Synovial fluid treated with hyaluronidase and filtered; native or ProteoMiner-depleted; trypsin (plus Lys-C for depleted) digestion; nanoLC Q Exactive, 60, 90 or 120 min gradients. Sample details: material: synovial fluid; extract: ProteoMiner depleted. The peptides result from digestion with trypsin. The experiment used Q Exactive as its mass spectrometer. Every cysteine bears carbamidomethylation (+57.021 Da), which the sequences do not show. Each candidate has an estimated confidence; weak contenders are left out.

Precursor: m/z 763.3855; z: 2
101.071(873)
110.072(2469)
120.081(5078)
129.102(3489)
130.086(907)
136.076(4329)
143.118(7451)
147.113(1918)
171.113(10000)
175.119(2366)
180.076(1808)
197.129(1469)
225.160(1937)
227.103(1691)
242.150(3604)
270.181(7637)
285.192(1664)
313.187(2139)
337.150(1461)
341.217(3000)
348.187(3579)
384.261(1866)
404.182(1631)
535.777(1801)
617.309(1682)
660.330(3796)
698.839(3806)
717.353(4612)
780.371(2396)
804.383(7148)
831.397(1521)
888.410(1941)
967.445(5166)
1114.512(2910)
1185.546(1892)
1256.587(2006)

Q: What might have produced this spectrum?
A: GIVAAFYSGPSQSNK
Probability correct: 99%

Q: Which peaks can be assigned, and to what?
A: 101.07 [Q immonium], 120.08 [F immonium], 129.10 [y1-H2O], 130.09 [y1-NH3], 136.08 [Y immonium], 143.12 [a2], 147.11 [y1], 171.11 [b2], 242.15 [internal VAA], 270.18 [b3], 341.22 [b4], 348.19 [y3], 660.33 [y6], 717.35 [y7], 804.38 [y8], 967.45 [y9], 1114.51 [y10], 1185.55 [y11], 1256.59 [y12]